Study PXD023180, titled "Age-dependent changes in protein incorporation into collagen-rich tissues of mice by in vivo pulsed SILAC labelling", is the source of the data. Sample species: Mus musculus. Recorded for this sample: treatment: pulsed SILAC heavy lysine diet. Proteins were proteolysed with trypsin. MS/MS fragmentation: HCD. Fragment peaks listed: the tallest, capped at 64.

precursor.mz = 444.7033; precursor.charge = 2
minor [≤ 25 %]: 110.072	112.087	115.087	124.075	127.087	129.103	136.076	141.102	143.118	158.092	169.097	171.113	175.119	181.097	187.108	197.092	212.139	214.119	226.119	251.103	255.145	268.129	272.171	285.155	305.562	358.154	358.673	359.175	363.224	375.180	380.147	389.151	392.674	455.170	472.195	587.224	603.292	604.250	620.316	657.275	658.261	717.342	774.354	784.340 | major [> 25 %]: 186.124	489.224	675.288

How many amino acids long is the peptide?
It has 8 residues.

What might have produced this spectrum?
NVADNCPR, probability 99%

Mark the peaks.
175.119 y1, 272.171 y2, 375.180 y3, 489.224 y4, 604.250 y5, 675.288 y6, 774.354 y7, 214.119 b2, 285.155 b3, 158.092 y1-17, 255.145 y2-17, 358.154 y3-17, 472.195 y4-17, 587.224 y5-17, 657.275 y6-18, 658.261 y6-17, 197.092 b2-17, 268.129 b3-17, 186.124 a2, 143.118 internal VA-28, 171.113 internal VA, 112.087 imm(R-17)

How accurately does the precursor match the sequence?
A theoretical m/z of 444.7033 puts the error at +0.1 ppm.

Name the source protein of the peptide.
Cartilage oligomeric matrix protein (Comp, Q9R0G6), residues 380 to 387 (not unique: other genes encoding it, 1).

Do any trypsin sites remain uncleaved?
Missed cleavages: none.